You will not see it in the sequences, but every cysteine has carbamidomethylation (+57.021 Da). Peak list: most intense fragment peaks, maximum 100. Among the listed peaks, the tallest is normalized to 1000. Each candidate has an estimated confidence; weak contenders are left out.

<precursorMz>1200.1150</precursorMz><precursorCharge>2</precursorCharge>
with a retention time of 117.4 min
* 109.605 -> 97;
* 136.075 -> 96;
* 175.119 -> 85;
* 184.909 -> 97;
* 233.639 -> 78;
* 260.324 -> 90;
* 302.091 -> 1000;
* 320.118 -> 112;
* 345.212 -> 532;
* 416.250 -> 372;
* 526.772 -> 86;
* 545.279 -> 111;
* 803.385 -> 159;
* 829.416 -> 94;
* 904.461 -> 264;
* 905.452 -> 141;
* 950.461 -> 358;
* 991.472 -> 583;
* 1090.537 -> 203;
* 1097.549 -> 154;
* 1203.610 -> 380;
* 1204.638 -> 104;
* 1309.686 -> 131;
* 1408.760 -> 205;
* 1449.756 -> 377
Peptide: FPSDKDLFFVLVSPDFEAPTK (strong, 90%)
Molecular formula: C115H167N23O33; Theoretical neutral mass: 2398.2097 Da; Intensity explained: 63%; Bond coverage: 8 of 20; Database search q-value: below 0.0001; Precursor neutral mass: 2398.215 Da; Order not shown by the fragments: F1-L7, S13-E17, P19-K21
Identified fragments: 345.212 y3+, 416.250 y4+, 803.385 b7+, 904.461 y16-NH3++, 950.461 b8+, 991.472 y9+, 1090.537 y10+, 1097.549 b9+, 1203.610 y11+, 1309.686 b11+, 1408.760 b12+, 1449.756 y13+

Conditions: The sample originates from Arabidopsis thaliana. Experimental condition: strain: Columbia-0; genotype: wild type. The peptides result from digestion with trypsin. Spectra were recorded on Q Exactive HF using HCD fragmentation.